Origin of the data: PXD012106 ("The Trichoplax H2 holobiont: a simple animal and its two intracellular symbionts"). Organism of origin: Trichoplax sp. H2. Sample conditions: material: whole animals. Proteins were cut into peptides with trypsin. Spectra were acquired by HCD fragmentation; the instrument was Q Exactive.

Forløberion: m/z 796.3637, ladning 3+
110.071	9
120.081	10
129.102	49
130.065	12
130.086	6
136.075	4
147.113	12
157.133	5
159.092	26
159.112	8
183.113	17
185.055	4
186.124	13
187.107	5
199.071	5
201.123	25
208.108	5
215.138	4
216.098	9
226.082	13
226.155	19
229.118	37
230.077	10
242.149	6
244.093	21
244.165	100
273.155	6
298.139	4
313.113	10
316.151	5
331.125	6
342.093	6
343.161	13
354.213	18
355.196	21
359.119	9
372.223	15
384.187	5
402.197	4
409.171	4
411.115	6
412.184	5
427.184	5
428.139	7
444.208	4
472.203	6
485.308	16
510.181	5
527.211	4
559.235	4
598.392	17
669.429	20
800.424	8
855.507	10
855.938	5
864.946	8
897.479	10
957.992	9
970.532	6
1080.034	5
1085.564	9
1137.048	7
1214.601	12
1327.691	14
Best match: NHQSEFMELMNEPITEGQPR
Match probability: 60%
Close rivals: VAAMGVAC[Carbamidomethyl]RLNEYEC[Carbamidomethyl]NKDASK isolated at M+1, 5%; something else, 35%
Fragment matches for the leading candidate:
| m/z | ion |
|---|---|
| 110.071 | H immonium |
| 120.081 | F immonium |
| 800.424 | y7 |
| 897.479 | y8 |
Likely also present: IDNESVESGKLEDDWALLQPK, charge 3, m/z 796.06; its peaks: y1 147.113, b2 229.118, y2 244.165, b3 343.161, y3 372.223, b4 472.203, y4 485.308, b5 559.235, y5 598.392, y6 669.429, y7 855.507, y8 970.532, y9 1085.564, y10 1214.601, y11 1327.691